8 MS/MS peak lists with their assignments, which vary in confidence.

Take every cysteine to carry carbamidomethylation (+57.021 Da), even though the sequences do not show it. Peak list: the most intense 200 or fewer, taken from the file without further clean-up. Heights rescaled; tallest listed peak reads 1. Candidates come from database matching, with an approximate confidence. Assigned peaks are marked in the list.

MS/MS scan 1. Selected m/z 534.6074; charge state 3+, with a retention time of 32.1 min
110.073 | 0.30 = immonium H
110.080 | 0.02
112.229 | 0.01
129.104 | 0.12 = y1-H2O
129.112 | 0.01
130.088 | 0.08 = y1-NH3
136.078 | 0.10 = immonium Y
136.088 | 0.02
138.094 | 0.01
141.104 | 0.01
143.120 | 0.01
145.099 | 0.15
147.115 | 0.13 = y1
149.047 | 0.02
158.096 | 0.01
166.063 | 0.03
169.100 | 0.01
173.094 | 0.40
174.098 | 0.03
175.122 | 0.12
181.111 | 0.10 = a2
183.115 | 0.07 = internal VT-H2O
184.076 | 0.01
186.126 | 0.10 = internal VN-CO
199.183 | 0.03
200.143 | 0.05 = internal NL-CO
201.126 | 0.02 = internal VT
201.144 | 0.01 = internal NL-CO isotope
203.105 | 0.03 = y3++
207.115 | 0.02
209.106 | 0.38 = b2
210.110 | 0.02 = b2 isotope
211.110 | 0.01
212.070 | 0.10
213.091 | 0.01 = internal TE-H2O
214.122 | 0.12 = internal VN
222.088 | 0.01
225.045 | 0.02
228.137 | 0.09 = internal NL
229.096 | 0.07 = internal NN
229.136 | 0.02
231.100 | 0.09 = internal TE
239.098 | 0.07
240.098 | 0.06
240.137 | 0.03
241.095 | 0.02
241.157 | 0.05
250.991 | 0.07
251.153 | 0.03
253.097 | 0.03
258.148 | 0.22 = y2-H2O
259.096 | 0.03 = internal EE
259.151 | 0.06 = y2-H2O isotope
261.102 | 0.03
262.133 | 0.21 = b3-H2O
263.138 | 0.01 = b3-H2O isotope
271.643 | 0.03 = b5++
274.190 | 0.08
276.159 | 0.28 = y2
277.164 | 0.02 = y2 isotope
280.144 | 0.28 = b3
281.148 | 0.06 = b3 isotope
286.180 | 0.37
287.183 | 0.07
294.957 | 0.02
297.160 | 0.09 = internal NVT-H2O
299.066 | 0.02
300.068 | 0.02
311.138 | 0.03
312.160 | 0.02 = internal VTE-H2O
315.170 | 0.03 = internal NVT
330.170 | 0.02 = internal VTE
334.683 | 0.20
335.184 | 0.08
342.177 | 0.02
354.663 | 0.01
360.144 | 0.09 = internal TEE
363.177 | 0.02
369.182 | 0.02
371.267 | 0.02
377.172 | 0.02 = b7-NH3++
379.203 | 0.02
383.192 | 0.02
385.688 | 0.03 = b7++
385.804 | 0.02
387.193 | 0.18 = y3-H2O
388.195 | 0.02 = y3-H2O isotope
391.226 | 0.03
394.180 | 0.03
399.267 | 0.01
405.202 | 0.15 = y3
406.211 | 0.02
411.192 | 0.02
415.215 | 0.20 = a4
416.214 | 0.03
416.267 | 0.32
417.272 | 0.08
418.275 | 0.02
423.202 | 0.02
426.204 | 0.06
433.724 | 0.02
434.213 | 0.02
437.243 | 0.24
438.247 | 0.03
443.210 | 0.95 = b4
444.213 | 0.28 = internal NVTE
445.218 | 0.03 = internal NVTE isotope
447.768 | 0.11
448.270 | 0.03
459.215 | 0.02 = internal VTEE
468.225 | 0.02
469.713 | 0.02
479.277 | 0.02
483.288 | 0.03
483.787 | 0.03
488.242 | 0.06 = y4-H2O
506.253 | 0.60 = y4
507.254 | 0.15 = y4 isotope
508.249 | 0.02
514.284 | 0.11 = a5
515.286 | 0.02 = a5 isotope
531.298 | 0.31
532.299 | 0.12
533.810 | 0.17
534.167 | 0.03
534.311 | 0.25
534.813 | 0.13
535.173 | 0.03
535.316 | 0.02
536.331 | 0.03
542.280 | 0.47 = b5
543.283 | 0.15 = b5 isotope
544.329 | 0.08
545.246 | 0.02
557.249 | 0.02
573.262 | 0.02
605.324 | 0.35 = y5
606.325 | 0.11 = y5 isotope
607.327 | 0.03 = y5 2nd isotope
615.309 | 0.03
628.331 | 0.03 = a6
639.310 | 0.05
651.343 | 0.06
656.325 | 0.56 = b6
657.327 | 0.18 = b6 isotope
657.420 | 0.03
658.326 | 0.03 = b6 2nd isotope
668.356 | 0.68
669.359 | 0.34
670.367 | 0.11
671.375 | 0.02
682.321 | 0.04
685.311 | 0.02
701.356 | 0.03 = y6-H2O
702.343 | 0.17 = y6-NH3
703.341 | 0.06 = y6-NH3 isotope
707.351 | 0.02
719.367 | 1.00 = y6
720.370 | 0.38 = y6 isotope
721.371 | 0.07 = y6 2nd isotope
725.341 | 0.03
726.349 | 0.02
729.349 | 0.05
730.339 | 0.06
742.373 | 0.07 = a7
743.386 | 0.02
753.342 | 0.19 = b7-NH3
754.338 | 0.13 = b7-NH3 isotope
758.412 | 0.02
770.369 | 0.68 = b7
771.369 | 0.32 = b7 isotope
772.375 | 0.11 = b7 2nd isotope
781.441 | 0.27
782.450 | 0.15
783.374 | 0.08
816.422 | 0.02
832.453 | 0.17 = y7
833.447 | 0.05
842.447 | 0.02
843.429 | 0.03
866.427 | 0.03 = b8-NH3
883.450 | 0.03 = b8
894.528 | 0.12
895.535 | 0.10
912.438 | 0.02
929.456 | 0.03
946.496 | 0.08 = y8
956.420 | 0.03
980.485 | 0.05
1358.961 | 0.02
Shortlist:
#1 HAAYVNNLNVTEEK: very high, 99%
Theoretical neutral mass: 1600.7845 Da
Precursor error: +9.9 ppm
Share of listed intensity explained: 61%
Organism: Homo sapiens
Measured neutral mass: 1600.800 Da
Residues whose order the peaks leave open: H1-A2

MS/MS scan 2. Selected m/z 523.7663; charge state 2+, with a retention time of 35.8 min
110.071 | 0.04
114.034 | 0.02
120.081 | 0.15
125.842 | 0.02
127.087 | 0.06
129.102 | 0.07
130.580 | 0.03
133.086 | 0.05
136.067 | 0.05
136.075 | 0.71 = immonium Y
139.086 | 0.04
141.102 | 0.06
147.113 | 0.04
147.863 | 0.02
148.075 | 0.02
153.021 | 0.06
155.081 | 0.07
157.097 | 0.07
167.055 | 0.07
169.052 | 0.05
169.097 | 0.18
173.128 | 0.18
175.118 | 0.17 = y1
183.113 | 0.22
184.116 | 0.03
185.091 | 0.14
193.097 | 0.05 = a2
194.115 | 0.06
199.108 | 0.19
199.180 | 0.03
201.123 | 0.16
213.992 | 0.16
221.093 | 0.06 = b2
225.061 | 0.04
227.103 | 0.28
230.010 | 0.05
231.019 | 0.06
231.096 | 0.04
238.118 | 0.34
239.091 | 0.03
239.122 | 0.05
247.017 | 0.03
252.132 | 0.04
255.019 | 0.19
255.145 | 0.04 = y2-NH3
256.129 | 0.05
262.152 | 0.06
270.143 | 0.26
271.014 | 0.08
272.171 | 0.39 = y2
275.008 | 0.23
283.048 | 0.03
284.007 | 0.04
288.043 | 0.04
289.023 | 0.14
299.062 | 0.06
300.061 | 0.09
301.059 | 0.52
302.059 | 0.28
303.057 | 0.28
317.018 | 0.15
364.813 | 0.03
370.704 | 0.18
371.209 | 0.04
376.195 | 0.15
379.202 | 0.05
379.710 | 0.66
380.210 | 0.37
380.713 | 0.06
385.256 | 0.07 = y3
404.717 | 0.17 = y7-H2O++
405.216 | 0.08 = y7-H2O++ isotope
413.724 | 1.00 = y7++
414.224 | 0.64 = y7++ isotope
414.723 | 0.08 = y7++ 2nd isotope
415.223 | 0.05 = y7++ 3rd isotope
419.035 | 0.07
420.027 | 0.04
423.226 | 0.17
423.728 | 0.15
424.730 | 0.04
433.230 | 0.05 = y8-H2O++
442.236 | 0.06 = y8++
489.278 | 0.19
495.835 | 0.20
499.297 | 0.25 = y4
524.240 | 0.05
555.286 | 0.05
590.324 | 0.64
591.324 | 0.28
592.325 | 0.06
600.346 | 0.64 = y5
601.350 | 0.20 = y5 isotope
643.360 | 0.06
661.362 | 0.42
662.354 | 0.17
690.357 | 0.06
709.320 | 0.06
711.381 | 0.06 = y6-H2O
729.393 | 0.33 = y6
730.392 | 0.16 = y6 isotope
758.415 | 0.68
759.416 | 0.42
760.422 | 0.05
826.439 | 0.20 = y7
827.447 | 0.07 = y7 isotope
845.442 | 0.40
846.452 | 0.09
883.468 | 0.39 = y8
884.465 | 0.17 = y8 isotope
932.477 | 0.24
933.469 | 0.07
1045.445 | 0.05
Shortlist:
#1 YGPETNIPR: very high, 99%
Theoretical neutral mass: 1045.5193 Da
Precursor error: -1.2 ppm
Share of listed intensity explained: 34%
Organism: Homo sapiens
Measured neutral mass: 1045.518 Da
Residues whose order the peaks leave open: none

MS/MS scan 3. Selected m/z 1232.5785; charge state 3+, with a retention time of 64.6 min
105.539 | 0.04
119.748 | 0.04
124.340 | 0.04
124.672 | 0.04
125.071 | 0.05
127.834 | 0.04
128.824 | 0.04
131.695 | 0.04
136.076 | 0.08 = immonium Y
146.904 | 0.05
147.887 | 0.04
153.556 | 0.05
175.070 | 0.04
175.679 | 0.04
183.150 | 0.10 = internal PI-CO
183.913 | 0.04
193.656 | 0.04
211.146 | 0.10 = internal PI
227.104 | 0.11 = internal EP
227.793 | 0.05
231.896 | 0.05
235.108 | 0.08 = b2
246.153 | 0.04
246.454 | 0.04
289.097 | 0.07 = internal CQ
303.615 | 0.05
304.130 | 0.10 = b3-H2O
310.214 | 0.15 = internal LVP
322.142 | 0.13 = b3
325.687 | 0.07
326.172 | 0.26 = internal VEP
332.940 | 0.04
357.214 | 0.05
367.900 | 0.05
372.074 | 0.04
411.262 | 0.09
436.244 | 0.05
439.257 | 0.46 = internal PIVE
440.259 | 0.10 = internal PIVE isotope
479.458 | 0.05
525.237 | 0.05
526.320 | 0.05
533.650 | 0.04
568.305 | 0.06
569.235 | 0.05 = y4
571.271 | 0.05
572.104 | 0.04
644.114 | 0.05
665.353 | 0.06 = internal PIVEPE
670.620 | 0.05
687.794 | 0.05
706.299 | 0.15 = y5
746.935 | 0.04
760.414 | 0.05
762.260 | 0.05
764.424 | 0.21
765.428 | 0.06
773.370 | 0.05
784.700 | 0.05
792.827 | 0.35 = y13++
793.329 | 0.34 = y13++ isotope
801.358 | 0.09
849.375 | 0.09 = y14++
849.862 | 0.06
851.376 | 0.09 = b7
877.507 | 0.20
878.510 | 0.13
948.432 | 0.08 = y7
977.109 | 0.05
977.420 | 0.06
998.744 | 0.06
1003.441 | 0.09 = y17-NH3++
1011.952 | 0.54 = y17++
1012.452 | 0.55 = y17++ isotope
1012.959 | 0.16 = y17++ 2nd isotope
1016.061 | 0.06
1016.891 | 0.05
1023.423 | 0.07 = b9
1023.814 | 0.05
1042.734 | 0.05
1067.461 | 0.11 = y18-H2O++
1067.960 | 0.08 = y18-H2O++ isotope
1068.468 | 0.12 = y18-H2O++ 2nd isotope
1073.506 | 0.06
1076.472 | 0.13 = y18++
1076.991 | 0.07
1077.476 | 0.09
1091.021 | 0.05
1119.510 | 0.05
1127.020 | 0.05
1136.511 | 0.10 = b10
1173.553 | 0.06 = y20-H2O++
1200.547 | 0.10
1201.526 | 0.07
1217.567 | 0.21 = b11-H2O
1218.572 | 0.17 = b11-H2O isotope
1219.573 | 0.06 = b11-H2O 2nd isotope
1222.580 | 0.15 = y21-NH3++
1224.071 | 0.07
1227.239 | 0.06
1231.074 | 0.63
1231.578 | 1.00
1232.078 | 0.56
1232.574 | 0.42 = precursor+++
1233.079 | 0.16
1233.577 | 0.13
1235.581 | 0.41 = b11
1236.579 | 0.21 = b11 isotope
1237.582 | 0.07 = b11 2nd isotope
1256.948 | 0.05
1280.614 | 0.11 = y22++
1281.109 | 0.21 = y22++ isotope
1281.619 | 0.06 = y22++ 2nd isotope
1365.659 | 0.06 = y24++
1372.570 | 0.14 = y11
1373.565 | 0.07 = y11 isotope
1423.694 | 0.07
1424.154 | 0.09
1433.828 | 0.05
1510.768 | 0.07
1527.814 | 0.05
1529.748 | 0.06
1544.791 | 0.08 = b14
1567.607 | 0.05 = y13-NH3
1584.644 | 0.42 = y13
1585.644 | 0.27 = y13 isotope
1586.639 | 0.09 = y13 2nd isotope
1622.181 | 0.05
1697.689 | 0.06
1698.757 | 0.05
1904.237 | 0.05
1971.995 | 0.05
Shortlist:
#1 YASICQQN[+0.9840]GLVPIVEPEVIPDGDHDLEHCQYV: high, 90%
Theoretical neutral mass: 3694.6920 Da
Precursor error: +5.9 ppm
Share of listed intensity explained: 54%
Organism: Homo sapiens
Measured neutral mass: 3694.714 Da
Residues whose order the peaks leave open: Y1-A2, I4-Q7, P12-V14, P16-V18, P20-D21, G22-D25, L26-E27, C29-V32

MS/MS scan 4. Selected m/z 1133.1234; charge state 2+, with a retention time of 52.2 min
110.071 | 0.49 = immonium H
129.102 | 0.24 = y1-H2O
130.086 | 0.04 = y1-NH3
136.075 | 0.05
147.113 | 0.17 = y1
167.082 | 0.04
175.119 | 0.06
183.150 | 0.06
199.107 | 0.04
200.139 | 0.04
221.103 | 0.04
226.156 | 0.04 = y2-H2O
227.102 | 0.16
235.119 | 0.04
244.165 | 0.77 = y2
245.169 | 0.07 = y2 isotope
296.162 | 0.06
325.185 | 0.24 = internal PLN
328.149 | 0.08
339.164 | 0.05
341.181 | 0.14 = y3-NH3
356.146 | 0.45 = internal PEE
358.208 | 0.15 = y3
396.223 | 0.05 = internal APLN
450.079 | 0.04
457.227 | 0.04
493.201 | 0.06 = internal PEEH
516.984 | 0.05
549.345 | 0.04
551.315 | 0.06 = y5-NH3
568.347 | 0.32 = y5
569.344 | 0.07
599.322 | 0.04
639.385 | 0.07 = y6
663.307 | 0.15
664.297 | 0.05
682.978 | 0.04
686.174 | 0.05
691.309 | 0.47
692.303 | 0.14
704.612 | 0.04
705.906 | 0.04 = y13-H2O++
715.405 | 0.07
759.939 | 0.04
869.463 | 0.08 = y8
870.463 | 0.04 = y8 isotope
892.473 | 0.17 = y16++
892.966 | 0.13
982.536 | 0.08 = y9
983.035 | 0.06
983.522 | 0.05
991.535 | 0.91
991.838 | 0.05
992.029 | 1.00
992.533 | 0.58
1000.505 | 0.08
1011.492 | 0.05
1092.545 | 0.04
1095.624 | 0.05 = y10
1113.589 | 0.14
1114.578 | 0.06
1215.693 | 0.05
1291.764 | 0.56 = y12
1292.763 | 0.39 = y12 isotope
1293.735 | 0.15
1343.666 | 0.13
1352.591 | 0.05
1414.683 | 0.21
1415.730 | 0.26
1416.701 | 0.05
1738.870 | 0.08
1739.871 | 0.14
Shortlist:
#1 [+42.0106]-LRVAPEEHPVLLTEAPLNPK: high, 90%
Theoretical neutral mass: 2264.2529 Da
Precursor error: -9.1 ppm
Share of listed intensity explained: 43%
Measured neutral mass: 2264.232 Da
Residues whose order the peaks leave open: L1-A4, P5-H8, P9-V10, T13-E14, P16-L17

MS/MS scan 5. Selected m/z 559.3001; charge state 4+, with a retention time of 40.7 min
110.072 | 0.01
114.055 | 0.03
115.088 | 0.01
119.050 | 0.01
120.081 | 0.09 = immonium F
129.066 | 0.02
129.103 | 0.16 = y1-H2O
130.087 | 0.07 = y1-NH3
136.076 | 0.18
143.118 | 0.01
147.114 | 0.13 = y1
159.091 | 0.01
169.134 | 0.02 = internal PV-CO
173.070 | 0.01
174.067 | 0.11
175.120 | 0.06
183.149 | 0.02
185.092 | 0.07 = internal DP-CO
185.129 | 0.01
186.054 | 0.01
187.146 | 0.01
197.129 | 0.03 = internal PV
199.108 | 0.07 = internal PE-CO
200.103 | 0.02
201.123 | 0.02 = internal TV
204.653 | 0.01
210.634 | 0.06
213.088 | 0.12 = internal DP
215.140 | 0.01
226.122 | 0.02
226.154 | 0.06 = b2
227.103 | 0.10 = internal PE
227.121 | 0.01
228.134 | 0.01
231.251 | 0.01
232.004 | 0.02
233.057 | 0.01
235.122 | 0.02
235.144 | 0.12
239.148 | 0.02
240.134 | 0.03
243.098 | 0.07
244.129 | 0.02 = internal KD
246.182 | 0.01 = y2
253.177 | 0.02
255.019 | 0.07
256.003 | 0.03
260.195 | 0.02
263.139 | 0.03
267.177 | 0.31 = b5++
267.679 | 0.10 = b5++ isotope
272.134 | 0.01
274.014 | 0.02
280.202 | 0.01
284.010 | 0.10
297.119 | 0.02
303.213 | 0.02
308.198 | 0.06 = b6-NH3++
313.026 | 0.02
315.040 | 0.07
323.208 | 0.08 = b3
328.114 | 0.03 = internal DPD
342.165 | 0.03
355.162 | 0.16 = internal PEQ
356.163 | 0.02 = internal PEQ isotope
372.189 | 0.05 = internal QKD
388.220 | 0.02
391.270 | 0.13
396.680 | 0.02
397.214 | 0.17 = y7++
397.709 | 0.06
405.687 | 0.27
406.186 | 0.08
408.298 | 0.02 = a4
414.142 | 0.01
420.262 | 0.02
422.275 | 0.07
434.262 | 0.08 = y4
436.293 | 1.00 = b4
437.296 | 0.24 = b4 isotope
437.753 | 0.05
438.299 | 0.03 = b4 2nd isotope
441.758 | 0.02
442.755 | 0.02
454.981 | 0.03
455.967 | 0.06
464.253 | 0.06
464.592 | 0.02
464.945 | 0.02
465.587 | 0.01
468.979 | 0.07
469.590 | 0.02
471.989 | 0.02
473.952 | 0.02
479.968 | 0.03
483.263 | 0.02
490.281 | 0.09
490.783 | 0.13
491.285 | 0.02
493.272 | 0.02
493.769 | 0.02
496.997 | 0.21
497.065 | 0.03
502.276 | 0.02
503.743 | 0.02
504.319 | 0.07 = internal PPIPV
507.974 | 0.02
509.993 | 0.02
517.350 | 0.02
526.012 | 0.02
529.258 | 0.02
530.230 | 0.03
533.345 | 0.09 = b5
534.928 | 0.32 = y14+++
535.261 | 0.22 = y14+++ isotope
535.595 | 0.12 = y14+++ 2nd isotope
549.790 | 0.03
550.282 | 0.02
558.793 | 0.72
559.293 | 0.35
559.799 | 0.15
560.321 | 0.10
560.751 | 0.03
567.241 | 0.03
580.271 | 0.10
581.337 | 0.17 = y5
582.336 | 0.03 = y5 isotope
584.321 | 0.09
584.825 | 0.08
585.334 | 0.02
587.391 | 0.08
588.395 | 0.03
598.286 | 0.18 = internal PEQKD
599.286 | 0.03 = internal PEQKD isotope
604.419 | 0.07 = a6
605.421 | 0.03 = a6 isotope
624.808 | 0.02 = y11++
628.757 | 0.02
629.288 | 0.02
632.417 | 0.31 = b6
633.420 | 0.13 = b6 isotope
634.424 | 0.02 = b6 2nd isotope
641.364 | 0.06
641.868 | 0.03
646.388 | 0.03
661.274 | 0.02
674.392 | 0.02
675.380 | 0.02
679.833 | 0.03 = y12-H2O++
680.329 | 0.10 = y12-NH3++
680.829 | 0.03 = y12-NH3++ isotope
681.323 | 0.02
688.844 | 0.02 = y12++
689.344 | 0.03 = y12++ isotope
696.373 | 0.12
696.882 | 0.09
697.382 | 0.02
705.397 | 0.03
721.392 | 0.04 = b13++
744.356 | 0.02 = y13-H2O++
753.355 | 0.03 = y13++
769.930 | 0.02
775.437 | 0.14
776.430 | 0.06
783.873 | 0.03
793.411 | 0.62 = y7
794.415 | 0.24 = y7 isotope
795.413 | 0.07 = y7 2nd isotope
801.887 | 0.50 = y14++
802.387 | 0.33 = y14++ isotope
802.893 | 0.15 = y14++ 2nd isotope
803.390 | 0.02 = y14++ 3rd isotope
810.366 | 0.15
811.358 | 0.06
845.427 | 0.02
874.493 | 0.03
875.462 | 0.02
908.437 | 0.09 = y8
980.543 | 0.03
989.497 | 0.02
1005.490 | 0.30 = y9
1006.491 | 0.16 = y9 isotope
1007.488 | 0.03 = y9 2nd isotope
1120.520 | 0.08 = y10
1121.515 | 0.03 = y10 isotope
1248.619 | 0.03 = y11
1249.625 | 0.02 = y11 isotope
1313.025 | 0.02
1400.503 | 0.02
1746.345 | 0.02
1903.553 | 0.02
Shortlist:
#1 KPPIPVPEQKDPDPDFSTVK: very high, 99%
Theoretical neutral mass: 2233.1630 Da
Precursor error: +3.7 ppm
Share of listed intensity explained: 56%
Organism: Homo sapiens
Measured neutral mass: 2233.171 Da
Residues whose order the peaks leave open: K1-P2, P14-D15, S17-T18

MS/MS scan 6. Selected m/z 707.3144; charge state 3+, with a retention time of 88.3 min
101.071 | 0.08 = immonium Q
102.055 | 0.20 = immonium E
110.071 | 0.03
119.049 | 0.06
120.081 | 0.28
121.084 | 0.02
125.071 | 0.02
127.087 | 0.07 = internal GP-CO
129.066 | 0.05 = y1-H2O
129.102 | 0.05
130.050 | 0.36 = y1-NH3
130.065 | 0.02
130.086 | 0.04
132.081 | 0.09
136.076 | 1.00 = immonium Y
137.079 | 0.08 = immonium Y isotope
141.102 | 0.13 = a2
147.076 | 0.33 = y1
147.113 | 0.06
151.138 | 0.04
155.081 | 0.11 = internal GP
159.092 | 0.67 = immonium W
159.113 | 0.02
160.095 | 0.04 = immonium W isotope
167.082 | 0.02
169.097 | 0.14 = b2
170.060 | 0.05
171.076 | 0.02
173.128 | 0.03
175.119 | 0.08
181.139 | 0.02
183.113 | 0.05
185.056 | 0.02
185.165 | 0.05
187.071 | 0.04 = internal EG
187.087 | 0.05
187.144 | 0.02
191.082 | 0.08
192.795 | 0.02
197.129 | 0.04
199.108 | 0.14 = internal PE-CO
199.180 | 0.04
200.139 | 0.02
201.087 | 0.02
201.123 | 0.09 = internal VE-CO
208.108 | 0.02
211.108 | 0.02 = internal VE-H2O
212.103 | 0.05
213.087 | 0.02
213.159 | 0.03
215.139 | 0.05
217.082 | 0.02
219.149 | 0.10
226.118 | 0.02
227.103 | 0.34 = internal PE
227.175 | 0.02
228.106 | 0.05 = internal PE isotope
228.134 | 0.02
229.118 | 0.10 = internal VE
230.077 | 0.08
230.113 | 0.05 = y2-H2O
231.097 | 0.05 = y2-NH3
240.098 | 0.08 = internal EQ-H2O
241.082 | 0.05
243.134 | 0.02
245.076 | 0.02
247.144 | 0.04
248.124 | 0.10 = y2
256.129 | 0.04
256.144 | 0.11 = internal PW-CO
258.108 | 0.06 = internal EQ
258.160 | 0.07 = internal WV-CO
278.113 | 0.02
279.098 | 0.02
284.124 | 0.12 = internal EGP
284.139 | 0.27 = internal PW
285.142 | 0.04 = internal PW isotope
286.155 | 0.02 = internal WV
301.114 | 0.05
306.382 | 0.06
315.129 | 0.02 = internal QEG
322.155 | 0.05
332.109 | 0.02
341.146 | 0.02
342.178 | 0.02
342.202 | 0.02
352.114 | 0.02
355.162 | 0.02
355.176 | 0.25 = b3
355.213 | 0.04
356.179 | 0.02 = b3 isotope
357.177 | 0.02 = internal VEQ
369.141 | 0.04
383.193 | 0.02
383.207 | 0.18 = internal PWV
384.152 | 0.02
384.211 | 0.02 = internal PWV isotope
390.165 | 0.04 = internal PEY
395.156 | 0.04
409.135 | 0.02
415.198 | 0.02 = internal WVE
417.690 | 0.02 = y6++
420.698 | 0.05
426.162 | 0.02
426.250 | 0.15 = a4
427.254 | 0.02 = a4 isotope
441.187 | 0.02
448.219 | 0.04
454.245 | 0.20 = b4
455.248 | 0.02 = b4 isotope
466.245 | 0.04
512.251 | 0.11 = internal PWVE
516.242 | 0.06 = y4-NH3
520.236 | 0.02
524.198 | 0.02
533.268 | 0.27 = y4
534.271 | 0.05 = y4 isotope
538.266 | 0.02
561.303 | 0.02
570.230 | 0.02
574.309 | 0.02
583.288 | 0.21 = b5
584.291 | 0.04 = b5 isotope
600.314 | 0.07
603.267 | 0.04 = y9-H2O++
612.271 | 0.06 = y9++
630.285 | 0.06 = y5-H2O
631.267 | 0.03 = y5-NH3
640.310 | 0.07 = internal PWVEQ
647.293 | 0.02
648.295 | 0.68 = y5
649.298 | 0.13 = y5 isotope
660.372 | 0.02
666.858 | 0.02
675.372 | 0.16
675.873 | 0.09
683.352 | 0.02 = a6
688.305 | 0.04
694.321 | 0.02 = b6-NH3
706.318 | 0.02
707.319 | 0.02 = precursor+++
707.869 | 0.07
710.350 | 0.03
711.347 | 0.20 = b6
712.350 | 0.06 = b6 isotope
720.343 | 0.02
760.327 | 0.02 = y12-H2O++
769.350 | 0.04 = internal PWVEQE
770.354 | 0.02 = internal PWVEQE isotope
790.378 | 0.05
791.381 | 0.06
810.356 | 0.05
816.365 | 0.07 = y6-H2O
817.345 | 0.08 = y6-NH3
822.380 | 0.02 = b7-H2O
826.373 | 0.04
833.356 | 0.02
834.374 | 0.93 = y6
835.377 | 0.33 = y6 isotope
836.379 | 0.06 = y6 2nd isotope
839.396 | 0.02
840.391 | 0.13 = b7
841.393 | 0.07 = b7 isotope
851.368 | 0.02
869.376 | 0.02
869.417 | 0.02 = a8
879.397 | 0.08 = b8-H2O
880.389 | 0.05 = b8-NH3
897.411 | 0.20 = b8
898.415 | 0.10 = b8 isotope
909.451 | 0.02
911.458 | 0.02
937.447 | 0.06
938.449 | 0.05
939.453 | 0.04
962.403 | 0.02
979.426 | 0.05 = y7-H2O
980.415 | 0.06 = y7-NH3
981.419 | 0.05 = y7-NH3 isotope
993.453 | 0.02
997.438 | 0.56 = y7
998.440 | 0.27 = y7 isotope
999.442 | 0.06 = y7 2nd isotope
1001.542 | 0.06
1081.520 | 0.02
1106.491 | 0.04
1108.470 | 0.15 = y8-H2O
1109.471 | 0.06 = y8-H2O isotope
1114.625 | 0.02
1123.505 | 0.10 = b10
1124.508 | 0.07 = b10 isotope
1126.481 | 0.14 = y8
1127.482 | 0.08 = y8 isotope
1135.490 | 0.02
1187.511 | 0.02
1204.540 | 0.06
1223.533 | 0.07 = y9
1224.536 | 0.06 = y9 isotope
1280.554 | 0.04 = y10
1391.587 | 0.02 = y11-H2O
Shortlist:
#1 APWVEQEGPEYWDRETQ: very high, 99%
Theoretical neutral mass: 2118.9283 Da
Precursor error: -3.3 ppm
Share of listed intensity explained: 75%
Organism: Homo sapiens
Measured neutral mass: 2118.921 Da
Residues whose order the peaks leave open: A1-P2, R14-E15

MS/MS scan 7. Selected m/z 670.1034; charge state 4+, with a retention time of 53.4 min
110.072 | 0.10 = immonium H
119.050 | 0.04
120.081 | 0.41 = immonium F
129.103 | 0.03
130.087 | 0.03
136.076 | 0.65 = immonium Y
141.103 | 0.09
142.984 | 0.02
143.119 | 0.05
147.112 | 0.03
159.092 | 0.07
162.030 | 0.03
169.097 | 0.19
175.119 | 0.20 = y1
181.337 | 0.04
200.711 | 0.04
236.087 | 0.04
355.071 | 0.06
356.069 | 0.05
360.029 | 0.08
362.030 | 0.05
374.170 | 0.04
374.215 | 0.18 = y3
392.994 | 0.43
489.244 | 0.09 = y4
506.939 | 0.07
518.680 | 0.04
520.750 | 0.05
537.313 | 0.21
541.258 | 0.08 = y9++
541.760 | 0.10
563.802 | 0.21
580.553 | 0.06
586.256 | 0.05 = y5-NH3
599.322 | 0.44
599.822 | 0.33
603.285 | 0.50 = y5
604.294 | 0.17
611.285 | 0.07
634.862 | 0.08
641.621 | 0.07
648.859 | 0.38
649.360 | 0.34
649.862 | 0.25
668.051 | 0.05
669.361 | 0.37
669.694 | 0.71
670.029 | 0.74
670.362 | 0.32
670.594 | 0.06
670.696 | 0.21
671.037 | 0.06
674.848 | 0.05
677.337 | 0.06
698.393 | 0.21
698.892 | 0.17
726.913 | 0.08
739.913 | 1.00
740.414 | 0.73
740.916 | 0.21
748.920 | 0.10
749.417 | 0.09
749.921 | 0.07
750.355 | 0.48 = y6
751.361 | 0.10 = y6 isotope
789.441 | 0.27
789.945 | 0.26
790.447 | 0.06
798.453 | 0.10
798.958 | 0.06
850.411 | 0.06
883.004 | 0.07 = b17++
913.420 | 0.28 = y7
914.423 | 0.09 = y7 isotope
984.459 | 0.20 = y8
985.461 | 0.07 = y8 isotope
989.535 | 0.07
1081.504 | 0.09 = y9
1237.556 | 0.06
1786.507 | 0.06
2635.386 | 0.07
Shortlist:
#1 EAYLGKKVTHAVVTVPAYFNDAQR: high, 90%
Theoretical neutral mass: 2676.4024 Da
Precursor error: -6.7 ppm
Share of listed intensity explained: 25%
Organism: Homo sapiens
Measured neutral mass: 2676.384 Da
Residues whose order the peaks leave open: E1-V15, A22-Q23

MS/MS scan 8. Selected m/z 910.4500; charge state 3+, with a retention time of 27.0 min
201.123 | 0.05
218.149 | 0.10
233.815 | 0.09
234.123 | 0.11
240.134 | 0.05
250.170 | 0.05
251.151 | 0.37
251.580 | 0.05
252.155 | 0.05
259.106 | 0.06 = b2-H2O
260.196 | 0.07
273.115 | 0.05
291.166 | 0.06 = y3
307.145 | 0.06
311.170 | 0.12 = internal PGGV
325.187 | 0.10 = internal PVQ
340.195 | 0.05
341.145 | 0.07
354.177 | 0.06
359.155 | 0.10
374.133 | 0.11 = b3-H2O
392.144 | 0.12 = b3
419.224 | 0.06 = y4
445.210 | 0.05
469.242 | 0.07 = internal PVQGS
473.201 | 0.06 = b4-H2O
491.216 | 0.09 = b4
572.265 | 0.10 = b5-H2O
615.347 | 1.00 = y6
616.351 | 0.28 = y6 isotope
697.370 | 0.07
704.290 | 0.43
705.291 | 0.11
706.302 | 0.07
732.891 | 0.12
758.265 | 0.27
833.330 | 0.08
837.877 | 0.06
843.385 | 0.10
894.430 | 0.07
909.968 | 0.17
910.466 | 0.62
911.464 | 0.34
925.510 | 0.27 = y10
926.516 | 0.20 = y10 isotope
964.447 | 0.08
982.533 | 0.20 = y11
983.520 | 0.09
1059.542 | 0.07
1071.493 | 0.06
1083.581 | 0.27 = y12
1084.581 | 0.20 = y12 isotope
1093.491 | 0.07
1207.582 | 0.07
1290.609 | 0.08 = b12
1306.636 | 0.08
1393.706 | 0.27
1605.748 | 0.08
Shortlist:
#1 EFDVVEGEKGAEAAN[+0.9840]VTGPGGVPVQGSK: low, 60%
#2 EFDVVEGEKGAEAANVTGPGGVPVQGSK via the M+1 peak: very low, 30%
The 1 Da shift has two readings: isotope or deamidation.
Organism: Homo sapiens
Measured neutral mass: 2728.328 Da

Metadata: In terms of species, the sample is from Homo sapiens. The experiment used HCD for fragmentation.